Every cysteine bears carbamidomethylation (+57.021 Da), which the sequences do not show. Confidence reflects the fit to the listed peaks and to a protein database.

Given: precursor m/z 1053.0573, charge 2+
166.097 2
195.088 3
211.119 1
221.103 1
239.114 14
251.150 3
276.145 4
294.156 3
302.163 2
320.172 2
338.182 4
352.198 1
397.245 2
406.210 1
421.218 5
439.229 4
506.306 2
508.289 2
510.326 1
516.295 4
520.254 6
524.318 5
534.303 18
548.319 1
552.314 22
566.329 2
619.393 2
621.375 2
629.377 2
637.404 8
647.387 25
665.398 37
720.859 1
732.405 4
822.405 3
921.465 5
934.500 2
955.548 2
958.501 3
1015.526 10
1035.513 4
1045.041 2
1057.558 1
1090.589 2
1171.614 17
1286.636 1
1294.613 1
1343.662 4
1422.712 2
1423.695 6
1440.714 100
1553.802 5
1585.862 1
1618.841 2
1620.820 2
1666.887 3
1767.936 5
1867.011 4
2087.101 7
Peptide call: HTVTLIPGDGVGPELVNCVK
Match probability: 0.99
Could also be: -
PTMs: only the fixed ones; Error: +0.7 ppm; Explained intensity: 84%; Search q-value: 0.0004; Source protein: Isocitrate dehydrogenase [NAD] subunit, mitochondrial (NEMVEDRAFT_v1g173016, A7SPW9); Position in protein: 66-85; Neutral mass: 2104.100 Da; Order not fixed by the main ion series: H1-T2, G10-V11, P13-E14, L15-V16, C18-K20
Ions assigned:
211.119	a2+
221.103	b2-H2O+
239.114	b2+
320.172	b3-H2O+
338.182	b3+
406.210	y3+
421.218	b4-H2O+
439.229	b4+
520.254	y4+
524.318	a5+
534.303	b5-H2O+
552.314	b5+
637.404	a6+
647.387	b6-H2O+
665.398	b6+
720.859	y14++
732.405	y6+
921.465	b18-H2O++
934.500	b9+
958.501	y8+
1015.526	y9+
1090.589	b11+
1171.614	y11+
1286.636	y12+
1343.662	y13+
1422.712	y14-H2O+
1423.695	y14-NH3+
1440.714	y14+
1553.802	y15+
1585.862	b16+
1666.887	y16+
1767.936	y17+
1867.011	y18+

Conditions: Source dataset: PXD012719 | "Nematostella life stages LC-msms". Taxonomy: Nematostella vectensis. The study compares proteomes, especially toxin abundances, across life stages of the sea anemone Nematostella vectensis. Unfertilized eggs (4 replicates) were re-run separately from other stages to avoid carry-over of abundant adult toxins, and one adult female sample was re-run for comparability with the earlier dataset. The sample was digested using trypsin. MS/MS acquired on Q Exactive. Processing: isotope clusters collapsed and converted to charge 1; other peaks left as measured.